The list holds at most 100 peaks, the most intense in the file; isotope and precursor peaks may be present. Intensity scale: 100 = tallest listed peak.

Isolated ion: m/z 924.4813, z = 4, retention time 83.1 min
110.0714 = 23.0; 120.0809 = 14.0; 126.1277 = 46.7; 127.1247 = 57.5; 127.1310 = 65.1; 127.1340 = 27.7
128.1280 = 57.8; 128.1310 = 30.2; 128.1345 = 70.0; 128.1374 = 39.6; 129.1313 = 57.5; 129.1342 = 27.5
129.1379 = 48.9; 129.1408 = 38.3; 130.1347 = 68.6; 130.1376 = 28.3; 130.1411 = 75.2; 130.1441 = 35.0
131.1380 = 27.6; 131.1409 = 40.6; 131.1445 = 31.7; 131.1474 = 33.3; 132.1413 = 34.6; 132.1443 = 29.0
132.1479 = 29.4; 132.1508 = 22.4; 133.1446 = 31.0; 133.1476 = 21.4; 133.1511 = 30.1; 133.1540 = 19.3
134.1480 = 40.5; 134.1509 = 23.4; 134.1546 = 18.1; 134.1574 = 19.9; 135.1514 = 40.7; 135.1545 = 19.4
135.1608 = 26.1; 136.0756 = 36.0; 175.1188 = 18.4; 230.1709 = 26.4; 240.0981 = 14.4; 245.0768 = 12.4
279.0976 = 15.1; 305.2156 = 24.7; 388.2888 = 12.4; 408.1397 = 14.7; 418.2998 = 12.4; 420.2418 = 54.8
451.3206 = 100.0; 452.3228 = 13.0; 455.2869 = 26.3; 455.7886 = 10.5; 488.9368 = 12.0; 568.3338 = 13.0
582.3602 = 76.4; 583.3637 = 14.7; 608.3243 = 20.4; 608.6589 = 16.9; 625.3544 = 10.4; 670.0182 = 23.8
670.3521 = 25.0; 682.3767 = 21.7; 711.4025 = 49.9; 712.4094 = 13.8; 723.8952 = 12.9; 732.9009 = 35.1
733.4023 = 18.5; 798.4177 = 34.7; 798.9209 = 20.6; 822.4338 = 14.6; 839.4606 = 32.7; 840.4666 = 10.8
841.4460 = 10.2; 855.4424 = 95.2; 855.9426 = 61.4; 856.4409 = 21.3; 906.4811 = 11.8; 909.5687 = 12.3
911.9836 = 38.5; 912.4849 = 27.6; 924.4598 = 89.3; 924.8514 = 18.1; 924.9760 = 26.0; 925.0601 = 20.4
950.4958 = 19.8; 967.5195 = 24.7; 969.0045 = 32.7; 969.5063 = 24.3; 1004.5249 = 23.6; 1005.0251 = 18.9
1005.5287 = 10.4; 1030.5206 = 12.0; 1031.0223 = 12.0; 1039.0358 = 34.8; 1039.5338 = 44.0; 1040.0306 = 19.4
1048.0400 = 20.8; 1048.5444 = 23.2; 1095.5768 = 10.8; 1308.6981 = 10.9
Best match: [TMTpro]-N[Deamidated]GK[TMTpro]PENNTMNINASIYDEIQQEMK[TMTpro]
P(correct): 0.99
Mods: a TMTpro tag on the N-terminus, deamidation on N1, a TMTpro tag on K3 and a TMTpro tag on K24
Chemical formula: C139[13C]21H259N35[15N]6O53S2
Calculated mass: 3693.8800 Da
Backbone bonds with an ion: 17 of 23
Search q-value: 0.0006
Order not shown by the fragments: G2-K3, P4-E5, I15-I19
Ion assignments:
126.1277,reporter ion
127.1247,reporter ion
127.1310,reporter ion
127.1340,reporter ion
128.1280,reporter ion
128.1310,reporter ion
128.1345,reporter ion
128.1374,reporter ion
129.1313,reporter ion
129.1342,reporter ion
129.1379,reporter ion
129.1408,reporter ion
130.1347,reporter ion
130.1376,reporter ion
130.1411,reporter ion
130.1441,reporter ion
131.1380,reporter ion
131.1409,reporter ion
131.1445,reporter ion
131.1474,reporter ion
132.1413,reporter ion
132.1443,reporter ion
132.1479,reporter ion
132.1508,reporter ion
133.1446,reporter ion
133.1476,reporter ion
133.1511,reporter ion
133.1540,reporter ion
134.1480,reporter ion
134.1509,reporter ion
134.1546,reporter ion
134.1574,reporter ion
135.1514,reporter ion
135.1545,reporter ion
135.1608,reporter ion
136.0756,Imm-Y
245.0768,int DE
279.0976,int YD
305.2156,cleaved tag
408.1397,int YDE
420.2418,b1
451.3206,y1
452.3228,y1 13C
455.2869,b3++
455.7886,b3++ 13C
568.3338,b5++
582.3602,y2
583.3637,y2 13C
625.3544,b6++
682.3767,b7++
711.4025,y3
712.4094,y3 13C
723.8952,b8-H2O++
732.9009,b8++
733.4023,b8++ 13C
798.4177,b9++
798.9209,b9++ 13C
822.4338,y4-NH3
839.4606,y4
840.4666,y4 13C
855.4424,b10++
855.9426,b10++ 13C
856.4409,b10++ 13C2
909.5687,b3
911.9836,b11++
912.4849,b11++ 13C
950.4958,y5-NH3
967.5195,y5
969.0045,b12++
969.5063,b12++ 13C
1004.5249,b13++
1005.0251,b13++ 13C
1005.5287,b13++ 13C2
1039.0358,b14-H2O++
1039.5338,b14-H2O++ 13C
1040.0306,b14-H2O++ 13C2
1048.0400,b14++
1048.5444,b14++ 13C
1095.5768,b15-H2O++

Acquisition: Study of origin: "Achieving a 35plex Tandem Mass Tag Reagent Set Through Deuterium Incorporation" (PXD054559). The origin of the sample is Homo sapiens. Sample details: material: cells. The protease used was trypsin. For these spectra the fragmentation method was HCD.